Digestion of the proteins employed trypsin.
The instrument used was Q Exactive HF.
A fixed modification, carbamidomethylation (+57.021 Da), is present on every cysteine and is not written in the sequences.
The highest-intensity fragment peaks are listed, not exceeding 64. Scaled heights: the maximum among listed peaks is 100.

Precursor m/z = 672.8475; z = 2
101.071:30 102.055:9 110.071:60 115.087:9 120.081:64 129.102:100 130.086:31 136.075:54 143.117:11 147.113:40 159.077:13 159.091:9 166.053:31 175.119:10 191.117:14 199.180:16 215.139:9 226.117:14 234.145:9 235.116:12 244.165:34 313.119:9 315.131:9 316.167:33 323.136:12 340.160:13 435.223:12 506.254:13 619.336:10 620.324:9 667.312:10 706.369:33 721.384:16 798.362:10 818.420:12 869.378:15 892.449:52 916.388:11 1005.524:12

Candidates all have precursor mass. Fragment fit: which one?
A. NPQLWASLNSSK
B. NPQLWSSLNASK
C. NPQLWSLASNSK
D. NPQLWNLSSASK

It's C: NPQLWSLASNSK.

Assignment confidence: 99%
Marked peaks: 147.113 [y1 +K] | 234.145 [y2 +S] | 435.223 [y4 +SN] | 506.254 [y5 +A] | 619.336 [y6 +L] | 706.369 [y7 +S] | 892.449 [y8 +W] | 1005.524 [y9 +L] | 340.160 [b3 +NPQ] | 129.102 [y1-H2O] | 130.086 [y1-NH3] | 323.136 [b3-NH3] | 101.071 [imm Q] | 159.091 [imm W]